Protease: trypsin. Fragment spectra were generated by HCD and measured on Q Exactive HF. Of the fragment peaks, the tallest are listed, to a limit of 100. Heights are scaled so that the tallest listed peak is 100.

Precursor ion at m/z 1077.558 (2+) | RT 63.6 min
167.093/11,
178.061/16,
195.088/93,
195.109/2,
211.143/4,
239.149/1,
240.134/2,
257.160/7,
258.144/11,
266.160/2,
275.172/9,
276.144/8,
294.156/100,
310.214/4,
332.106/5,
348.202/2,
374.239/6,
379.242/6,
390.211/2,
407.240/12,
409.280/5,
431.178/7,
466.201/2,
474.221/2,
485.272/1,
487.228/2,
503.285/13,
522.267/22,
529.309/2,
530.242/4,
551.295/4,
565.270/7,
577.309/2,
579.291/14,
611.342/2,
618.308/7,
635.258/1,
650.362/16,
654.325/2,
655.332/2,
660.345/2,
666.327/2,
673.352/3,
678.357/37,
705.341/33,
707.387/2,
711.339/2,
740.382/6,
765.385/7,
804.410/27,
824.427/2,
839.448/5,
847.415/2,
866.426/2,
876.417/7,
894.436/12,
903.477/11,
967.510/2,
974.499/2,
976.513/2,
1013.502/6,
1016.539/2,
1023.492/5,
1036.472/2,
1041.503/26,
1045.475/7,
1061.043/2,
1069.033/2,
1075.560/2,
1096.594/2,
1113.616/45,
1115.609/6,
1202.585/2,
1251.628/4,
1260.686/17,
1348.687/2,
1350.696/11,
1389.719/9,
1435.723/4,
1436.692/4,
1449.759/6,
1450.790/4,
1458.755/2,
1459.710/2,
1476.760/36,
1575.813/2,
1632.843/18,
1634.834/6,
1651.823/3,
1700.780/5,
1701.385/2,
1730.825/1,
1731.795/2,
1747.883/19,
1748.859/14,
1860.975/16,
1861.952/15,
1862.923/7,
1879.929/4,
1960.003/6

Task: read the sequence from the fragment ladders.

Precursor: m/z 1077.558; charge: 2+; neutral mass: 2153.101 Da.

y ladder as read from the C-terminus, with water plus a proton (19.018) as the base:
y2 275.172: +256.154 = a mass that would fit K + Q
y3 374.239: +99.067 = V
y4 503.285: +129.046 = E
y5 618.308: +115.023 = D
y6 705.341: +87.033 = S
y7 804.410: +99.069 = V
y8 903.477: +99.067 = V
y10 1113.616: +210.139 = a mass that would fit L/I + P
y11 1260.686: +147.070 = F
y12 1389.719: +129.033 = E
y13 1476.760: +87.041 = S
y14 1575.813: +99.053 = V
y15 1632.843: +57.030 = G
y16 1747.883: +115.040 = D
y17 1860.975: +113.092 = L/I
Intact peptide (MH+) less the final y ion: 293.13 = a gap, not read here

Beginning at a proton (1.007), read the b ions from the N-terminus:
b2 195.088: +194.081 = a mass that would fit G + H
b3 294.156: +99.068 = V
b4 407.240: +113.084 = L/I
b5 522.267: +115.027 = D
b6 579.291: +57.024 = G
b7 678.357: +99.066 = V
b8 765.385: +87.028 = S
b9 894.436: +129.051 = E
b10 1041.503: +147.067 = F
b12 1251.628: +210.125 = a mass that would fit L/I + P
b13 1350.696: +99.068 = V
b14 1449.759: +99.063 = V
b16 1651.823: +202.064 = a mass that would fit A + M, or D + S
b18 1879.929: +228.106 = a mass that would fit D + L/I, or E + V, or M + P
Taking water and the last b ion from MH+ leaves 256.17 = a mass that would fit K + Q

From these steps alone: [194.081 Da]VLDGVSEF[210.125 Da]VVSDEV[256.154 Da]. Each L may be isoleucine.

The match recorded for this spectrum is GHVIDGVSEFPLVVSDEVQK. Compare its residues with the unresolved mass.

GH weighs 194.080, for the gap of 194.081.
PL weighs 210.137, for the gap of 210.125.
QK weighs 256.154, for the gap of 256.154.
Calculated mass 2153.100 Da; observed 2153.101 Da.

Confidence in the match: 99%
Peak identities:
- a2, 167.093
- b2, 195.088
- int PL, 211.143
- y2-H2O, 257.160
- y2-NH3, 258.144
- a3, 266.160
- y2, 275.172
- b3-H2O, 276.144
- b3, 294.156
- int PLV, 310.214
- int SDE, 332.106
- y3, 374.239
- b4, 407.240
- int PLVV, 409.280
- int VSDE, 431.178
- y4-H2O, 485.272
- y4, 503.285
- b5, 522.267
- a6, 551.295
- b6, 579.291
- int PLVVSD, 611.342
- y5, 618.308
- a7, 650.362
- b7-H2O, 660.345
- b7, 678.357
- y6, 705.341
- b8, 765.385
- y7, 804.410
- b9-H2O, 876.417
- b9, 894.436
- y8, 903.477
- a10, 1013.502
- b10-H2O, 1023.492
- b10, 1041.503
- prec-NH3^2+, 1069.033
- y10-NH3, 1096.594
- y10, 1113.616
- b12, 1251.628
- y11, 1260.686
- b13, 1350.696
- y12, 1389.719
- b14, 1449.759
- y13-H2O, 1458.755
- y13-NH3, 1459.710
- y13, 1476.760
- y14, 1575.813
- y15, 1632.843
- b16, 1651.823
- y16-NH3, 1730.825
- y16, 1747.883
- y17, 1860.975
- b18-H2O, 1861.952
- b18, 1879.929
- y18, 1960.003